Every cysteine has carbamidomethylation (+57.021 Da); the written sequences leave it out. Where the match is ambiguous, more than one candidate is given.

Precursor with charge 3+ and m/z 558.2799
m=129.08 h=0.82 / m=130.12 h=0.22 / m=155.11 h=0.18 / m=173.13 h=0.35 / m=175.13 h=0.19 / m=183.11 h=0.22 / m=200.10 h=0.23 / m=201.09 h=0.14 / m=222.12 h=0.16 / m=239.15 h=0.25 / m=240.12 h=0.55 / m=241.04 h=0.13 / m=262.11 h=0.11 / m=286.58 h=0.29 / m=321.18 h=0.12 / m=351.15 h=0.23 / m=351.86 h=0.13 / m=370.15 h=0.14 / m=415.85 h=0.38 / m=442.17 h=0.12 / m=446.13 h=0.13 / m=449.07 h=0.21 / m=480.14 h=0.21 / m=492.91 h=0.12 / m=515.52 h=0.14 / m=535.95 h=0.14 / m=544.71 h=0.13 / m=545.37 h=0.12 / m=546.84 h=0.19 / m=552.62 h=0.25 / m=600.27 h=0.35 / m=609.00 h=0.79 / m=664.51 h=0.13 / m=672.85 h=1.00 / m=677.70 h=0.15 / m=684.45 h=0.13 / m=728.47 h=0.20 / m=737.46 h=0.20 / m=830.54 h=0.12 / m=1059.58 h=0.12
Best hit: EAQKQEEEELRQR
Chance of being right: 0.99
Alternatives: none in contention
Monoisotopic mass: 1671.8176 Da | Intensity explained: 47% | Cleavages seen: 8 of 12 | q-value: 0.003 | Protein match: Capping protein inhibiting regulator of actin dynamics (Cracd, A0ABK0LCY4) | Position in protein: 446-458 | Taxon: Rattus norvegicus
Explained peaks: {"672.85": "y10++", "609.00": "y9++", "415.85": "y6++", "173.13": "a2+", "552.62": "prec-H2O+++", "351.15": "y5++", "183.11": "b2-H2O+", "449.07": "y10+++", "480.14": "y7++", "175.13": "y1+", "515.52": "y12+++", "535.95": "y8-H2O++", "544.71": "y8++", "684.45": "y5-NH3+", "830.54": "y6+", "442.17": "y3-NH3+"}

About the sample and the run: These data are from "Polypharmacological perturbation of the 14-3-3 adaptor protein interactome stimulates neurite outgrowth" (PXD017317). This one is from Rattus norvegicus. Conditions of this sample: material: cortical neuron lysate; time: 7 days in vitro; extract: GST-14-3-3 epsilon pull-down. The peptides result from digestion with trypsin. The spectra were recorded on Orbitrap Fusion. The fragment scans are low resolution (about ±0.5 m/z).